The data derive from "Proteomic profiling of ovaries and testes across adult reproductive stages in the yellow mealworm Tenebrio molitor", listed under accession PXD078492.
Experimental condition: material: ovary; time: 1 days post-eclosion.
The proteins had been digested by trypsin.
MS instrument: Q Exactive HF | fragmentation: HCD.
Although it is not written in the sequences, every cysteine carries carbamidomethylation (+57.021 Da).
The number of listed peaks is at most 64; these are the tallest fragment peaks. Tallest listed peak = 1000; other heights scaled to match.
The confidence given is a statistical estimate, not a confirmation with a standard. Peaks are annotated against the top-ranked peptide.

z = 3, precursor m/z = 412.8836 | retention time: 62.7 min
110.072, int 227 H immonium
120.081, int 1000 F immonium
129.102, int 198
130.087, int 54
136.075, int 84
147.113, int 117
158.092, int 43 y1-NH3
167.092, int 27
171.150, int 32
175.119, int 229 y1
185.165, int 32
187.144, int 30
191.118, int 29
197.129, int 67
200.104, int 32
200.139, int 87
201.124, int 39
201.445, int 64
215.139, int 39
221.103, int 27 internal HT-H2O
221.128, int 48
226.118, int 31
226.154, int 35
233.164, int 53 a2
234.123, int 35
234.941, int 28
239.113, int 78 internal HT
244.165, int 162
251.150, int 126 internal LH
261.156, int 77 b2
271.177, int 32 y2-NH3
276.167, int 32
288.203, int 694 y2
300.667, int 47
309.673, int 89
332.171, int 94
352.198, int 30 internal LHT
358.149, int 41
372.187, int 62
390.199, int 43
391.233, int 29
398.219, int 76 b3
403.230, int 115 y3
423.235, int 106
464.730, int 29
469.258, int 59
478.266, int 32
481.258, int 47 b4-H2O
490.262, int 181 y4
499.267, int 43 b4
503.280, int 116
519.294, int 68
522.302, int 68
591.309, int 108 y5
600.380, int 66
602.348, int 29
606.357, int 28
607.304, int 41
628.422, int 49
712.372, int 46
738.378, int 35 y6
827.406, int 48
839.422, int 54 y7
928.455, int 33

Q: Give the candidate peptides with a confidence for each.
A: FLHTFTSDLR [almost certain]

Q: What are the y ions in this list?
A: y1, y2, y3, y4, y5, y6 and y7.